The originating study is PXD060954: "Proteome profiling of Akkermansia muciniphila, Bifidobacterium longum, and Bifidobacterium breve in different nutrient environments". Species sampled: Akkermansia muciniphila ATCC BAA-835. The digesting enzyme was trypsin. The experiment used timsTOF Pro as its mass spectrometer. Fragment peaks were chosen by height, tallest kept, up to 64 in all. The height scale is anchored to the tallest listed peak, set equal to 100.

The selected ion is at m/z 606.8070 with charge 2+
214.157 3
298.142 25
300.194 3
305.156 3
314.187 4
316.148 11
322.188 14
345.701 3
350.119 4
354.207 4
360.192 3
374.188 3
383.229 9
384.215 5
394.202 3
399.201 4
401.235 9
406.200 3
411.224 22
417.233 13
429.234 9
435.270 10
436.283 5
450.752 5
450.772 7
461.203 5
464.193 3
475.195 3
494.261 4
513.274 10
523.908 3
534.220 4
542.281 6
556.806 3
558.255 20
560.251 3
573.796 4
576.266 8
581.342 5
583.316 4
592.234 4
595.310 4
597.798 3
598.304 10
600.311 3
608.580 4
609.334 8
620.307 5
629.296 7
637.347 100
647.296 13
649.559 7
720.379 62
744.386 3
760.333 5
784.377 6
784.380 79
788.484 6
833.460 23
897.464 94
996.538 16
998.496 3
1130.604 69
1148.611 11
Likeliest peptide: ESVLM[Oxidation]AMIFR
Estimated confidence: 99%
Close rivals: none in contention
Elemental formula: C53H89N13O15S2
Precursor error: -4.0 ppm
Intensity explained: 67%
Bonds covered: 8 of 9
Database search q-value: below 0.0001
Protein: L-fucose isomerase (fucI, B2UN39)
Protein positions: 261-270
Precursor neutral mass: 1211.599 Da
Residues the ladder does not order: F9-R10
Labelled peaks: [(637.347, "y5"), (897.464, "y7"), (784.380, "y6"), (720.379, "y6-CH4SO"), (298.142, "b3-H2O"), (833.460, "y7-CH4SO"), (411.224, "b4-H2O"), (558.255, "b5-H2O"), (996.538, "y8"), (322.188, "y2"), (647.296, "b6"), (316.148, "b3"), (435.270, "y3"), (429.234, "b4"), (401.235, "a4"), (576.266, "b5"), (629.296, "b6-H2O"), (542.281, "y9++"), (760.333, "b7-H2O"), (350.119, "int(M[Oxidation]AM)"), (305.156, "y2-NH3"), (360.192, "int(VLM[Oxidation])"), (597.798, "parent-H2O++")]